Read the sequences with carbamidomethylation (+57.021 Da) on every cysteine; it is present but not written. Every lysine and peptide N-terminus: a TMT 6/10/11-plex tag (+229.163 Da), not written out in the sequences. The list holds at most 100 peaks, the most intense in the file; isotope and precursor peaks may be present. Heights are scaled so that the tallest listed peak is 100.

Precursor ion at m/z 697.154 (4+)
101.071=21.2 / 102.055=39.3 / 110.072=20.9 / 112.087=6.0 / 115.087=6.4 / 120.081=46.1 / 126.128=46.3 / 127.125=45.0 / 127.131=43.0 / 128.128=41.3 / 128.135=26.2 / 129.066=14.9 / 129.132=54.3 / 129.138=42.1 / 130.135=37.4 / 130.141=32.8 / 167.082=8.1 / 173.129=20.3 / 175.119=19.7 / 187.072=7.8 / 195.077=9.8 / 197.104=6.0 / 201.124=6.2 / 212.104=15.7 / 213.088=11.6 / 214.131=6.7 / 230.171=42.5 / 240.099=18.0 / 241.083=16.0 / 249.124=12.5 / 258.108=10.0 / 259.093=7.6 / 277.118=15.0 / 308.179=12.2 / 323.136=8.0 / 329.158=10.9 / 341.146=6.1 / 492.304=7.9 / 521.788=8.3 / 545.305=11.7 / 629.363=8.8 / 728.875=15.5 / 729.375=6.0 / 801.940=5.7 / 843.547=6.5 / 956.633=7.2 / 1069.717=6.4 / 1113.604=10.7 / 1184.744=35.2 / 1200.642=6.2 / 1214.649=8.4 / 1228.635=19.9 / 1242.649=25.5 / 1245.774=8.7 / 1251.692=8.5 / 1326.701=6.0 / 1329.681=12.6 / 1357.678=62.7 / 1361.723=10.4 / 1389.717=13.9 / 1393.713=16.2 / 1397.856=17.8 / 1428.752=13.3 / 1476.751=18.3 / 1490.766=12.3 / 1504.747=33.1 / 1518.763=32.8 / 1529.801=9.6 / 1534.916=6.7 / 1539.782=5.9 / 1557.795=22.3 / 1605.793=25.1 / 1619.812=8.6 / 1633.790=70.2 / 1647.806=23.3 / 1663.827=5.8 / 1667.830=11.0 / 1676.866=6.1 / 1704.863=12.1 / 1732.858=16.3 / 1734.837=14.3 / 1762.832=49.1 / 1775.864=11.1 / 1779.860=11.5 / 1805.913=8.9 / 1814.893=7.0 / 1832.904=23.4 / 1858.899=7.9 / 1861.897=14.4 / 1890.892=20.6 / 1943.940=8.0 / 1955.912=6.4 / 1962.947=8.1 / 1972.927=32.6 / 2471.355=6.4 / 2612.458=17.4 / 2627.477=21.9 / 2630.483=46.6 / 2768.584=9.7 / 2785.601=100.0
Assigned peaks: 175.119 is y1, 545.305 is y5, 1251.692 is y9, 843.547 is b4, 956.633 is b5, 1069.717 is b6, 1184.744 is b7, 1397.856 is b9, 1534.916 is b10, 2785.601 is precursor, 101.071 is Imm-Q, 102.055 is Imm-E, 110.072 is Imm-H, 112.087 is Imm-R-17, 230.171 is cleaved tag, 126.128 is tag reporter, 127.125 is tag reporter, 127.131 is tag reporter, 128.128 is tag reporter, 128.135 is tag reporter, 129.132 is tag reporter, 129.138 is tag reporter, 130.135 is tag reporter, 130.141 is tag reporter
Call: AGQKLIDVNHYAKDEVAAR
ID confidence: 90%
Mods: only the fixed ones
Molecular formula: C115[13C]12H208N31[15N]3O35
Explained intensity: 38%
Cleavages seen: 8 of 18
Taxon: Homo sapiens
Order not shown by the fragments: A1-K4, V8-N9, Y11-D14, E15-A18

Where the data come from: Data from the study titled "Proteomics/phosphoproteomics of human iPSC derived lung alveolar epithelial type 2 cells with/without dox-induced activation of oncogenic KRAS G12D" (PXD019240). This sample is of Homo sapiens origin. The sample: strain: iPSC line with NKX2-1 GFP and SFTPC tdTomato reporters; material: iPSC-derived alveolar epithelial type 2 cells; genotype: doxycycline-inducible KRAS G12D in AAVS1; extract: whole proteome; tmt mix: doxycycline vs vehicle. For digestion, trypsin was used. These spectra were measured on Q Exactive HF-X. The software merged each recognised isotope cluster into one peak at charge 1.